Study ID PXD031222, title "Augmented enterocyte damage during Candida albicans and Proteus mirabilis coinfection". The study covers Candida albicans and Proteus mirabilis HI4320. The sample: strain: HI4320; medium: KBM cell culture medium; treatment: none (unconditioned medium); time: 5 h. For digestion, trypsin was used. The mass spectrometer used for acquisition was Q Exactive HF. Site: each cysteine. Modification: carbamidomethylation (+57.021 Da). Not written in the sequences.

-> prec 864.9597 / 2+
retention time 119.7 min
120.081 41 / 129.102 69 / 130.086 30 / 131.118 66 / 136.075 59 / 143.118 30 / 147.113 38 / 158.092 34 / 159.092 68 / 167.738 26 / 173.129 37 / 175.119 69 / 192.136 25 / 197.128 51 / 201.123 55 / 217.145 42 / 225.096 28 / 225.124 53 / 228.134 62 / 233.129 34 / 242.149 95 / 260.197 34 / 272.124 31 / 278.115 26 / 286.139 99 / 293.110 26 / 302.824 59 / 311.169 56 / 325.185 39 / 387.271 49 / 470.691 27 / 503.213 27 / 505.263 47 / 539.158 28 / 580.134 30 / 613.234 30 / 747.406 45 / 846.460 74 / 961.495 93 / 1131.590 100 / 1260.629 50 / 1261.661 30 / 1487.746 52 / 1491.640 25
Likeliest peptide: LQGGIEGIDVSSADVIR (very high, 99%)
Chemical formula: C73H125N21O27; Mass error: -0.3 ppm; Share of listed intensity explained: 42%; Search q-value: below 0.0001; Organism: Proteus mirabilis; Neutral mass: 1727.905 Da; Residues whose order the peaks leave open: L1-Q2, G3-I5, G7-I8, S11-D14, V15-I16
Peak annotations: y1-NH3 158.092; y1 175.119; b2-NH3 225.124; int(GGI) 228.134; b2 242.149; int(GID) 286.139; y3 387.271; y7 747.406; y8 846.460; y9 961.495; y11 1131.590; y12 1260.629; y15 1487.746